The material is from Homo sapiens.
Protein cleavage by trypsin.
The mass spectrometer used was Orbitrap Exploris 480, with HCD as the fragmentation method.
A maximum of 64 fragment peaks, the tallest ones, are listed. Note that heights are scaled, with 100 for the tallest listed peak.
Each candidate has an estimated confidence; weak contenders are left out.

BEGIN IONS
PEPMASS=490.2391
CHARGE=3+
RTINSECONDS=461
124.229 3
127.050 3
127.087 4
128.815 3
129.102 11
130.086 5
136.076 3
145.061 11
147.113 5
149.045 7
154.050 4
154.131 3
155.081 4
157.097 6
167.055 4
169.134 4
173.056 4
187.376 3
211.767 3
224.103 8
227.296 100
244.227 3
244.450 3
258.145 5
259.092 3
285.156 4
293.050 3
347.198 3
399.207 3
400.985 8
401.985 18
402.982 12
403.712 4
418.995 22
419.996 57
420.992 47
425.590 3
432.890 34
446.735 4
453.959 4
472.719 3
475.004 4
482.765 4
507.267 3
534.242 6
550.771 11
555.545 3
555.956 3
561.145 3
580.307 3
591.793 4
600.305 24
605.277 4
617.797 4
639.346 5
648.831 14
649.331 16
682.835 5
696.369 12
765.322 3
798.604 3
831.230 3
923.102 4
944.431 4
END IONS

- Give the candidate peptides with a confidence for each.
  DGPVRPQNAEEEK (confidence 99%)

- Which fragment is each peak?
  147.113 [y1], 534.242 [y4], 605.277 [y5], 944.431 [y8], 472.719 [y8^2], 550.771 [y9^2], 600.305 [y10^2], 648.831 [y11^2], 432.890 [y11^3], 173.056 [b2], 129.102 [y1-18], 130.086 [y1-17], 258.145 [y2-18], 591.793 [y10-17^2], 507.267 [b5-18], 145.061 [a2], 649.331 [y11^2 13C]